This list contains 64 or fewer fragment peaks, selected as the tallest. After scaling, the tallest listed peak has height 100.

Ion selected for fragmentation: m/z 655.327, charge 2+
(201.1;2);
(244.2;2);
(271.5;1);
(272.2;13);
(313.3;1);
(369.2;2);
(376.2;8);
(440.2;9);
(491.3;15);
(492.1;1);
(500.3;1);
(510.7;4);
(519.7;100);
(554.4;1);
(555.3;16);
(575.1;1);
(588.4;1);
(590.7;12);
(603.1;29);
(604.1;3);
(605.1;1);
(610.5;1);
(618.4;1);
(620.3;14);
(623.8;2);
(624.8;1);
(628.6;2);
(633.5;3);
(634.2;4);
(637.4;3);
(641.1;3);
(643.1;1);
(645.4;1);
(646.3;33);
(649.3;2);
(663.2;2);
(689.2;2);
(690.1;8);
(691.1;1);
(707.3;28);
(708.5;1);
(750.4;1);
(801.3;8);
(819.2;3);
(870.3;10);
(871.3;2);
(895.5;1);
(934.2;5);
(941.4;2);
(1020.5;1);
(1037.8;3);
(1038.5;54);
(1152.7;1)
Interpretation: [Acetyl]-SAAPAYSEDK[TMT6plex]
Est. probability: 99%
Lower-ranked matches: none in contention
PTMs: acetylation on the N-terminus and a TMT 6/10/11-plex tag on K10 | Backbone bonds with an ion: 9 of 9 | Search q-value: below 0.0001 | From protein: AP-3 complex subunit beta-2 (Ap3b2, Q9JME5) | Residues: 2-11 | Taxon: Mus musculus | Stretches of unproven order: none
Annotated peaks: 519.7: y7++; 1038.5: y7+; 646.3: precursor-H2O++; 603.1: b6+; 707.3: y4+; 555.3: y8++; 491.3: y2+; 620.3: y3+; 272.2: b3+; 590.7: y9++; 870.3: y5+; 440.2: b5+; 690.1: b7+; 376.2: y1+; 801.3: b8-H2O+; 934.2: b9+; 510.7: y7-H2O++; 819.2: b8+; 604.1: b6+ isotope; 871.3: y5+ isotope; 369.2: b4+; 691.1: b7+ isotope; 492.1: y2+ isotope

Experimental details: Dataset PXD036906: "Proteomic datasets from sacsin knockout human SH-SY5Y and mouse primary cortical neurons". The biological material was derived from Mus musculus. Digested with trypsin. The method of fragmentation was CID. Fragment masses are of low resolution, good to about 0.5 m/z.